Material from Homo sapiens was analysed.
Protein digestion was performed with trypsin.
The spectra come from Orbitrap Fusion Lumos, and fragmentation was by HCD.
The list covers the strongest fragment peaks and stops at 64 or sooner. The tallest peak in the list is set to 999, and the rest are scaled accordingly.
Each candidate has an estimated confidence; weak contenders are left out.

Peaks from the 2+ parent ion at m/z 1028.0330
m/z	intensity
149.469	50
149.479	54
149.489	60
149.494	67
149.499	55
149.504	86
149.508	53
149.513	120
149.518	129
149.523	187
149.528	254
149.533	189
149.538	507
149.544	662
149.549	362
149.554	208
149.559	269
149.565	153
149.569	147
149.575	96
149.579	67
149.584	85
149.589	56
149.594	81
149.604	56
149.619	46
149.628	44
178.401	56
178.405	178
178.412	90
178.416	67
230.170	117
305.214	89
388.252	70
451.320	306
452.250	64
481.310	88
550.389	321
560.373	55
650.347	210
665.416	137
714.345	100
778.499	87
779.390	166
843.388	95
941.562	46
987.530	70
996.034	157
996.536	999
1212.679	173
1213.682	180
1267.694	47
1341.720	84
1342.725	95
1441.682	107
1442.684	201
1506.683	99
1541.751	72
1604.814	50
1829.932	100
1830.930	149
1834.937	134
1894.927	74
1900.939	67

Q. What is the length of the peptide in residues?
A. Its length is 12 residues.

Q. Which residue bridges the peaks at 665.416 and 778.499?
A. With a residue mass of 113.084, leucine or isoleucine (L/I) matches the gap of 113.083.

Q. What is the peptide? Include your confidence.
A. [+304.2071]-M[+15.9949]FDEPSSYLDVK[+304.2071], very high

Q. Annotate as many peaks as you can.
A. y1 +K[+304.2071] 451.320; y2 +V 550.389; y3 +D 665.416; y4 +L 778.499; y5 +Y 941.562; y8 +PSS 1212.679; y9 +E 1341.720; b1 +[+304.2071]-M[+15.9949] 452.250; b3 +FD 714.345; b4 +E 843.388; b3-CH4SO 650.347; b4-CH4SO 779.390; b10-CH4SO 1441.682; p-CH4SO^2+ 996.034; cleaved tag 305.214; y8 M+1 1213.682; y9 M+1 1342.725

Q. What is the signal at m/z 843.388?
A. The peak at m/z 843.388 is b4: the first 4 residues (MFDE), charge 1+.

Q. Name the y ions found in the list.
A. y1, y2, y3, y4, y5, y8 and y9.